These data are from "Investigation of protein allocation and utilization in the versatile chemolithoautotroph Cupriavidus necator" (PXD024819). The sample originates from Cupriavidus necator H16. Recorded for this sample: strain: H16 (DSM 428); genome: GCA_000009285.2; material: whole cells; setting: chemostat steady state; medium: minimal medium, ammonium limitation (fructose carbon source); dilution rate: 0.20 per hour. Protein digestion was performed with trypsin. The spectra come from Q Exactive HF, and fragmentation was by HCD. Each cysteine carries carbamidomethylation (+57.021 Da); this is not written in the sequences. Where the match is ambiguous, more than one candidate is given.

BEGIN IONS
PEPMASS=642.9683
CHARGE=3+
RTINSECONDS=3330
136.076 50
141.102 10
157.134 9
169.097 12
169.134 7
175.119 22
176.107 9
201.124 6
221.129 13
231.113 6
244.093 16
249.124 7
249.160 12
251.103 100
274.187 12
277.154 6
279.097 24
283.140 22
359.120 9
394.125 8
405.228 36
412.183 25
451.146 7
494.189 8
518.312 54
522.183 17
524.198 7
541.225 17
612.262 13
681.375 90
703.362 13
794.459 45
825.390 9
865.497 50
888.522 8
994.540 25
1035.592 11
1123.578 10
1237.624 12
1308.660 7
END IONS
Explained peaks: y1 = 175.119; y2 = 274.187; y3 = 405.228; y4 = 518.312; y5 = 681.375; y6 = 794.459; y7 = 865.497; y8 = 994.540; y9 = 1123.578; y10 = 1237.624; y11 = 1308.660; y12++ = 703.362; b2 = 279.097; b3 = 394.125; b4 = 451.146; b5 = 522.183; a2 = 251.103; a5 = 494.189; int AP-CO = 141.102; int AP = 169.097; int NE = 244.093; int LY-CO = 249.160; int LY = 277.154; int PAN = 283.140; int PANE = 412.183; int PANEE = 541.225; int PANEEA = 612.262; Imm-Y = 136.076
Sequence: DYDGAPANEEALYIMVR (0.99)
Chemical formula: C84H127N21O29S; Share of listed intensity explained: 88%; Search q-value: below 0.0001; From protein: Outer membrane protein assembly factor BamD (bamD, Q0KBQ3); Measured neutral mass: 1925.883 Da